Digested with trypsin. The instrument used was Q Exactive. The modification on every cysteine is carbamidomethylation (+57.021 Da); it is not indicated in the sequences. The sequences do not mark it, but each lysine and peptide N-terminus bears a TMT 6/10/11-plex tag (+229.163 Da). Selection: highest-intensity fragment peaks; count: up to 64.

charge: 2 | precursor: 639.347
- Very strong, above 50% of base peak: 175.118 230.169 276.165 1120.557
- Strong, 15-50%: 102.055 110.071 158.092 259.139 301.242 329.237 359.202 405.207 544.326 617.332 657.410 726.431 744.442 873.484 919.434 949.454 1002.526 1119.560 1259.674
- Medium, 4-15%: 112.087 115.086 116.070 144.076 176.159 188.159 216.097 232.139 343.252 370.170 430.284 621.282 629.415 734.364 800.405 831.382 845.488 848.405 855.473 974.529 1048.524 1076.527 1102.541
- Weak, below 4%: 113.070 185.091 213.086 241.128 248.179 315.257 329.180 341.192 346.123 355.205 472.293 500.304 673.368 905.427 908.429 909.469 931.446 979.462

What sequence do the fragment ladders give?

A precursor at m/z 639.347 with charge 2+ means a neutral mass of 1276.679 Da.

Reading the y ions from the C-terminus, with water plus a proton (19.018) as the start:
y1 175.118: +156.100 = R
y2 276.165: +101.047 = T
y3 405.207: +129.042 = E
y5 621.282: +216.075 = a gap that could be D + T, or E + S
y6 734.364: +113.082 = L/I
y7 848.405: +114.041 = N
y8 949.454: +101.049 = T
How far from the last y ion to MH+? 328.23 = V with the terminal +229.16

Beginning at a proton (1.007), read the b ions from the N-terminus:
b1 329.237: +328.230 = V with the terminal +229.16
b2 430.284: +101.047 = T
b3 544.326: +114.042 = N
b4 657.410: +113.084 = L/I
b5 744.442: +87.032 = S
b6 873.484: +129.042 = E
b7 1002.526: +129.042 = E
What is left from the last b ion to MH+ less water: 257.15 = a gap that could be R + T

VTNLSEETR matches; calculated mass 1276.683 Da. Telling L from I takes more than these masses.

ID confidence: 0.99
Marked peaks: y2 276.165, cleaved tag 230.169, y1 175.118, y8 949.454, b7 1002.526, b6 873.484, b1 329.237, a1 301.242, b3 544.326, b4 657.410, y1-NH3 158.092, b5 744.442, y2-NH3 259.139, y3 405.207, b5-H2O 726.431, imm E 102.055, b2 430.284, imm R-NH3 112.087, a7 974.529, y7 848.405, a4 629.415, a6 845.488, y5 621.282, y6 734.364, b6-H2O 855.473, internal-TN 216.097, y7-NH3 831.382, y8-H2O 931.446, internal-TNL 329.180, internal-SEE 346.123